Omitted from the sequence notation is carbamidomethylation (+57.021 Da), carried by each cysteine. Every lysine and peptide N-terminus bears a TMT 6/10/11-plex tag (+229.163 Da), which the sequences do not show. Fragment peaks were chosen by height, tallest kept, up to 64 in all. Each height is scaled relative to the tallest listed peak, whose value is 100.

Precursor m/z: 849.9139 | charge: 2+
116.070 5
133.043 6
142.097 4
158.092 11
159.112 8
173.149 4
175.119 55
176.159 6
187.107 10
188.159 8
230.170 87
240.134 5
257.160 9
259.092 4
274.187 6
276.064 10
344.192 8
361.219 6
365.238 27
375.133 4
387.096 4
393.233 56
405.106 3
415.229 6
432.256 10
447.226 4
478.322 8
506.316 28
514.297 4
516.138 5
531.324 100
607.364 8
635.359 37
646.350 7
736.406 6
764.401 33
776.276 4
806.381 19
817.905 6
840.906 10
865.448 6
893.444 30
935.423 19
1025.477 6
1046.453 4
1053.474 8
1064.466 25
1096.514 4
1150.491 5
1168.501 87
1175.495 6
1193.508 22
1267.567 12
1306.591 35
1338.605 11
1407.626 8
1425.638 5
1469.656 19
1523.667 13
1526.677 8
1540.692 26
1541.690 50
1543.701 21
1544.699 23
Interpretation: YLEEECDVASVR
Reliability: firm
Runners-up: -
PTMs: only the fixed ones
Chemical formula: C69[13C]4H116N17[15N]O26S
Calculated mass: 1697.8133 Da
Precursor error: -0.1 ppm
Explained intensity: 80%
Bonds covered: 11 of 11
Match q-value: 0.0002
Protein match: Hypoxanthine phosphoribosyltransferase (CHLRE_17g708100v5, A8IR93)
Position in protein: 145-156
Species: Chlamydomonas reinhardtii
Peak labels:
116.070 5 ?
133.043 6 Imm-C(cam)
142.097 4 ?
158.092 11 y1-NH3+
159.112 8 SV-CO internal
173.149 4 ?
175.119 55 y1+
176.159 6 ?
187.107 10 SV internal
188.159 8 ?
230.170 87 cleaved tag
240.134 5 ?
257.160 9 y2-NH3+
259.092 4 EE internal
274.187 6 y2+
276.064 10 CD internal
344.192 8 y3-NH3+
361.219 6 y3+
365.238 27 a1+
375.133 4 CDV internal
387.096 4 ECD-H2O internal
393.233 56 b1+
405.106 3 ECD internal
415.229 6 y4-NH3+
432.256 10 y4+
447.226 4 ?
478.322 8 a2+
506.316 28 b2+
514.297 4 y5-NH3+
516.138 5 ?
531.324 100 y5+
607.364 8 a3+
635.359 37 b3+
646.350 7 y6+
736.406 6 a4+
764.401 33 b4+
776.276 4 ?
806.381 19 y7+
817.905 6 ?
840.906 10 precursor-H2O++
865.448 6 a5+
893.444 30 b5+
935.423 19 y8+
1025.477 6 a6+
1046.453 4 y9-H2O+
1053.474 8 b6+
1064.466 25 y9+
1096.514 4 ?
1150.491 5 b7-H2O+
1168.501 87 b7+
1175.495 6 y10-H2O+
1193.508 22 y10+
1267.567 12 b8+
1306.591 35 y11+
1338.605 11 b9+
1407.626 8 b10-H2O+
1425.638 5 b10+
1469.656 19 ?
1523.667 13 ?
1526.677 8 ?
1540.692 26 ?
1541.690 50 ?
1543.701 21 ?
1544.699 23 ?

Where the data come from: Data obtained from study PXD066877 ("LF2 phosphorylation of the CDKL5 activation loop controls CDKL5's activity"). Sample species: Chlamydomonas reinhardtii. The digesting enzyme was trypsin. The technique used to fragment the peptides was HCD.